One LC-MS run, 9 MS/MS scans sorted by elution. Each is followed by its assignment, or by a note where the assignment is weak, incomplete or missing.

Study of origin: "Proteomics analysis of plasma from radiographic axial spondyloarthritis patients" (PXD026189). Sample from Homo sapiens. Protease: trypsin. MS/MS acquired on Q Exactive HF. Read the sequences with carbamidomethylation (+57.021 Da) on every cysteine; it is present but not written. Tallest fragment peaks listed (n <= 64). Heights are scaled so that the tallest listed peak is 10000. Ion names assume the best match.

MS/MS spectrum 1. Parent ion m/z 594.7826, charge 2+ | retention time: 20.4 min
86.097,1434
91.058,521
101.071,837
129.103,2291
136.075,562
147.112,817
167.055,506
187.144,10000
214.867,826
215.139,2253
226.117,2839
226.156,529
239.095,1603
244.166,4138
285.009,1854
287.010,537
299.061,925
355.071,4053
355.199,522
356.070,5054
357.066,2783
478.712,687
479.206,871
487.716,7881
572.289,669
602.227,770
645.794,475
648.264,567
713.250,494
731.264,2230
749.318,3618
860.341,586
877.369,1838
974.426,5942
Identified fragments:
  86.097 Imm-L/I
  101.071 Imm-Q
  129.103 y1-H2O
  147.112 y1
  187.144 a2
  215.139 b2
  226.117 internal-PQ
  226.156 y2-H2O
  244.166 y2
  355.199 y3-H2O
  478.712 y8-H2O++
  479.206 y8-NH3++
  487.716 y8++
  602.227 internal-PQTCD
  648.264 y5
  731.264 internal-PQTCDE
  749.318 y6
  860.341 y7-NH3
  877.369 y7
  974.426 y8
ID: TLPQTCDEPK
How sure: confident, 99%
PTMs: only the fixed ones; Protein match: Alpha-2-macroglobulin (A2M, P01023); Species: Homo sapiens; Measured neutral mass: 1187.551 Da; Order not shown by the fragments: T1-L2, C6-E8

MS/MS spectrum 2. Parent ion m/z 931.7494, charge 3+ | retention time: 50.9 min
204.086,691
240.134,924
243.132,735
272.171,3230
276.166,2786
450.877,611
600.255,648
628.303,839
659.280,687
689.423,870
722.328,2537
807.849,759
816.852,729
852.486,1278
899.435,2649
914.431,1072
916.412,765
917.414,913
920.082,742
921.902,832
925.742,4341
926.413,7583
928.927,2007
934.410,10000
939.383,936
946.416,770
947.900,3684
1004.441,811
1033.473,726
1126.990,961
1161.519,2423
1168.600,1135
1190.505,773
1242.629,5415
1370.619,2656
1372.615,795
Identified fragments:
  276.166 y2
  659.280 b12++
  722.328 y6
  807.849 b15-H2O++
  816.852 b15++
  899.435 b8
  916.412 y8-H2O
  921.902 b17-NH3++
  925.742 prec-H2O+++
  934.410 y8
  939.383 y17-NH3++
  947.900 y17++
  1004.441 y18++
  1033.473 y9
  1161.519 y10
  1190.505 y21++
ID: EGVQKEDIPPADLSDQVPDTESETR + a calcium ion in place of two protons (+37.947 Da) (site open)
How sure: possible, 40%
Could also be: another sequence or form [possible, 60%]
Measured neutral mass: 2792.226 Da

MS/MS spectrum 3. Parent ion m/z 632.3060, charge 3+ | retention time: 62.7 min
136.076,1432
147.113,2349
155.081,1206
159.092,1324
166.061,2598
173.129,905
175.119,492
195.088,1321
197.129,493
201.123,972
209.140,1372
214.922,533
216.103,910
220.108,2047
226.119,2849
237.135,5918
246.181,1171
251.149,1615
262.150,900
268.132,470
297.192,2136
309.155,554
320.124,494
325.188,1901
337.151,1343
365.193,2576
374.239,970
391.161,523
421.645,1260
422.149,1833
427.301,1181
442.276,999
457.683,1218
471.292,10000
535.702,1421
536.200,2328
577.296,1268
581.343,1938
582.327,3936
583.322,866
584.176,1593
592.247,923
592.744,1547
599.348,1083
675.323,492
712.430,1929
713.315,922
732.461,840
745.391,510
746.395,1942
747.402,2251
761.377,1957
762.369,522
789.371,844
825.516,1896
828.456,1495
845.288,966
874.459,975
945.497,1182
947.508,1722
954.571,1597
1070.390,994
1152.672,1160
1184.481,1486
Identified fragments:
  136.076 Imm-Y
  147.113 y1
  209.140 a2
  226.119 internal-PGA
  237.135 b2
  246.181 y2
  325.188 internal-PGAV
  365.193 b3
  374.239 y4
  471.292 y5
  535.702 b8++
  582.327 y6-NH3
  592.247 b9++
  599.348 y6
  675.323 b5
  712.430 y7
  761.377 a6
  789.371 b6
  825.516 y8
  1070.390 b8
ID: VHQYFNVELIQPGAVK with an iron(III) ion in place of three protons (+52.911 Da); the site is not settled
How sure: probable, 90%
Protein match: Complement C3 (C3, P01024); Species: Homo sapiens; Measured neutral mass: 1893.896 Da

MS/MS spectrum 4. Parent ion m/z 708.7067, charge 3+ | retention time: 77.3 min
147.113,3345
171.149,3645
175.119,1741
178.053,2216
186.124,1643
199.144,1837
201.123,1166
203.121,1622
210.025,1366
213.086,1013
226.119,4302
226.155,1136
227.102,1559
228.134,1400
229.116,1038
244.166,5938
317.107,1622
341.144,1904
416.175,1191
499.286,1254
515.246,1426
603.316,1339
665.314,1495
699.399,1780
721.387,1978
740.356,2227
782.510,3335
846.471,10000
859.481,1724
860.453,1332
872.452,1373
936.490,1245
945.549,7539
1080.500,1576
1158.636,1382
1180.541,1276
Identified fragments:
  147.113 y1
  171.149 a2
  199.144 b2
  226.119 internal-PQ
  226.155 y2-H2O
  228.134 internal-VQ
  244.166 y2
  317.107 internal-N(deam)NS
  416.175 internal-VN(deam)NS
  515.246 b5
  699.399 y6
  740.356 b7
  846.471 y7
  945.549 y8
  1158.636 y10
ID: VVN(deam)NSPQPQNVVFDVQIPK with an M+1 precursor
How sure: possible, 40%
Could also be: VVNN(deam)SPQPQ(deam)NVVFDVQIPK [unlikely, 15%]; VVN(deam)NSPQPQ(deam)NVVFDVQIPK [unlikely, 15%]; VVNN(deam)SPQPQN(deam)VVFDVQIPK [unlikely, 5%]; another sequence or form [unlikely, 25%]
Measured neutral mass: 2123.098 Da (M+1 peak)

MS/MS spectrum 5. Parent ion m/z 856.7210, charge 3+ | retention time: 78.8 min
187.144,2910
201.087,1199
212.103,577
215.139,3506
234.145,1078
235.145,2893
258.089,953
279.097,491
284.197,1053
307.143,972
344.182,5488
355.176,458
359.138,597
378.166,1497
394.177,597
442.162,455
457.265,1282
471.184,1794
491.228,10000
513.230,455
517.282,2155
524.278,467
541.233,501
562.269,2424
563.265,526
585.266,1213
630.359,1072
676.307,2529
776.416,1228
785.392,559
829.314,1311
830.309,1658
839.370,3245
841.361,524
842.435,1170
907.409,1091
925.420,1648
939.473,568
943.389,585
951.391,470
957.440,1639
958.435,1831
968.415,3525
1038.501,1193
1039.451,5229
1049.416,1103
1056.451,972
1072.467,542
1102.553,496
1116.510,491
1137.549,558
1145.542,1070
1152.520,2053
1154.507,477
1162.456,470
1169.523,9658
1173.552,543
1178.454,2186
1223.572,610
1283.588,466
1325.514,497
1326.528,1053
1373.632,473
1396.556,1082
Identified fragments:
  187.144 a2
  215.139 b2
  344.182 b3
  457.265 b4
  524.278 y4
  585.266 y10++
  785.392 y6
  925.420 b9-H2O
  957.440 y8
  958.435 y8 M+1
  1056.451 y19++
  1072.467 y9
  1169.523 y10
ID: TLEIP(ox)GNSDPN(deam)MIPDGDFNSYVR
How sure: possible, 50%
Could also be: TLEIPGNSDPN(deam)M(ox)IPDGDFNSYVR [unlikely, 15%]; TLEIPGN(deam)SDPNM(ox)IPDGDFNSYVR [unlikely, 15%]; another sequence or form [unlikely, 20%]
Same sequence; the site is what is uncertain.
Measured neutral mass: 2567.141 Da

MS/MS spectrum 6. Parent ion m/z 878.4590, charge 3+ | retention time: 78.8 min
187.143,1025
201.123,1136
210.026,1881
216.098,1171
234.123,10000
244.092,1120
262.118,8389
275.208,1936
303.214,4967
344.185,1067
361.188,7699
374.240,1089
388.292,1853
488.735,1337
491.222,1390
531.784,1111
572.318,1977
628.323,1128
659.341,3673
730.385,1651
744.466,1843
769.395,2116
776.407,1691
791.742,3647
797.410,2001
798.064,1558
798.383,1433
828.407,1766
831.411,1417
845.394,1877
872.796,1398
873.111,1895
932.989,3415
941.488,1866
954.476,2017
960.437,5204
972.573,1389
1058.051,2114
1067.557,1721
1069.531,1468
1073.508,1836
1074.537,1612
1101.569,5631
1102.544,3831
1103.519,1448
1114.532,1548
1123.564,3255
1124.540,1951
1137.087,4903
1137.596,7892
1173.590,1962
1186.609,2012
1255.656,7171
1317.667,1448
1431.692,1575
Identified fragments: nothing assigned
ID: none found
Measured neutral mass: 2632.355 Da

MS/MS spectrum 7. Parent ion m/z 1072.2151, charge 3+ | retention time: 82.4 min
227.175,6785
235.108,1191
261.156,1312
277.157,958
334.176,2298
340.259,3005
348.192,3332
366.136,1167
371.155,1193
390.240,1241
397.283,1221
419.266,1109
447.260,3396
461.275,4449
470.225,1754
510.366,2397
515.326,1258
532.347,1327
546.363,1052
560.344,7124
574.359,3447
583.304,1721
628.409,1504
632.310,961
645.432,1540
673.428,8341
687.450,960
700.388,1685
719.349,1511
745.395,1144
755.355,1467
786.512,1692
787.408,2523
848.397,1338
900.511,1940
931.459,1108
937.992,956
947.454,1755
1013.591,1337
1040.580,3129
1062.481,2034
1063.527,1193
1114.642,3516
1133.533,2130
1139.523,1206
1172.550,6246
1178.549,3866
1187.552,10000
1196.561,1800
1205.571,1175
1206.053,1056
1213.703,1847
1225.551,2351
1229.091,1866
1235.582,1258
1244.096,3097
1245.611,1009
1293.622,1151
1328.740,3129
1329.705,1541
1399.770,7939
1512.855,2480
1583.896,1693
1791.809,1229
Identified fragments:
  227.175 b2
  461.275 y4
  560.344 y5
  700.388 y13-NH3++
  1133.533 b12-H2O
  1399.770 y13-NH3
ID: ILATATTSTSGM(ox)VEASQ(deam)MPTVIYVSPVNTVK with an M+1 precursor
How sure: unlikely, 15%
Could also be: ILATATTSTSGMVEASQM(ox)PTVIYVSPVNTVK with an M+2 precursor [unlikely, 15%]; ILATATTSTSGM(ox)VEASQMPTVIYVSPVNTVK with an M+2 precursor [unlikely, 5%]; another sequence or form [likely, 65%]
Measured neutral mass: 3213.623 Da (M+1 peak)

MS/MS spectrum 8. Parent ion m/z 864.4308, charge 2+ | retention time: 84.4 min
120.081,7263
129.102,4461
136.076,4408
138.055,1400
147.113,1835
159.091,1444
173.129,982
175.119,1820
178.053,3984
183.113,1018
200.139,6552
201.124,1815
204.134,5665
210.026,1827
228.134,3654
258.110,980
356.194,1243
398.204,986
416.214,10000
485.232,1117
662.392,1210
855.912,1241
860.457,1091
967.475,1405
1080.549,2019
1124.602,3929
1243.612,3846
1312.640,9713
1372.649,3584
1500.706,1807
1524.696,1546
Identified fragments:
  129.102 y1-H2O
  136.076 Imm-Y
  147.113 y1
  173.129 internal-LS-CO
  183.113 internal-LS-H2O
  200.139 a2
  201.124 internal-LS
  204.134 y2
  228.134 b2
  258.110 internal-QE
  356.194 b3
  398.204 y4-H2O
  416.214 y4
  485.232 b4
  855.912 prec-NH3++
  967.475 y9
  1080.549 y10
  1243.612 y11
  1312.640 b11
  1372.649 y12
  1500.706 y13
  1524.696 b13
ID: NIQEYLSILTDPDGK plus a sodium ion in place of a proton (+21.982 Da), site not determined
How sure: probable, 90%
Protein match: Apolipoprotein B-100 (APOB, P04114); Species: Homo sapiens; Measured neutral mass: 1726.847 Da

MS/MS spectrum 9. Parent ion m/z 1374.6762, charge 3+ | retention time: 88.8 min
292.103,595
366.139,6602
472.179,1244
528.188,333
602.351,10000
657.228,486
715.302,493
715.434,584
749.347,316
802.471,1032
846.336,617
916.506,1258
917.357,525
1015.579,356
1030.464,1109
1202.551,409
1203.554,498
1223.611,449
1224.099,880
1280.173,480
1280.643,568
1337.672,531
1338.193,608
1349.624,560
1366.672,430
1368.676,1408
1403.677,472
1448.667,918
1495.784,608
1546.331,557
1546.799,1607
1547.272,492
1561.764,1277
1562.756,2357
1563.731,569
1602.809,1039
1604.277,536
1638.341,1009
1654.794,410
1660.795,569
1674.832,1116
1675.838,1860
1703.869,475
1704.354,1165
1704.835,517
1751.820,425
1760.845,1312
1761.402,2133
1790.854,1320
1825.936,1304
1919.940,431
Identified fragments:
  472.179 b4
  602.351 y6
  715.302 b6
  715.434 y7
  802.471 y8
  846.336 b7
  916.506 y9
  1015.579 y10
  1030.464 b9
  1202.551 b11
  1203.554 b11 M+1
  1224.099 b22++
  1280.643 b23++
  1337.672 y24++
  1349.624 b12
  1368.676 prec-H2O+++
  1448.667 b13
  1546.799 y28++
  1561.764 b14
  1562.756 y14
  1660.795 b29++
  1674.832 b15
  1675.838 y15
  1704.354 y31++
  1751.820 b31-H2O++
  1760.845 b31++
  1790.854 y16
  1825.936 y33++
ID: NNNEKDMALTAFVLISLQ(deam)EAKDICEEQ(deam)VNSLPGSITK
How sure: possible, 50%
Could also be: NNNEKDMALTAFVLISLQEAKDICEEQ(deam)VNSLPGSITK with an M+1 precursor [unlikely, 35%]; another sequence or form [unlikely, 15%]
A deamidated peptide is hard to tell from a heavier isotope of the unmodified one.
Measured neutral mass: 4121.007 Da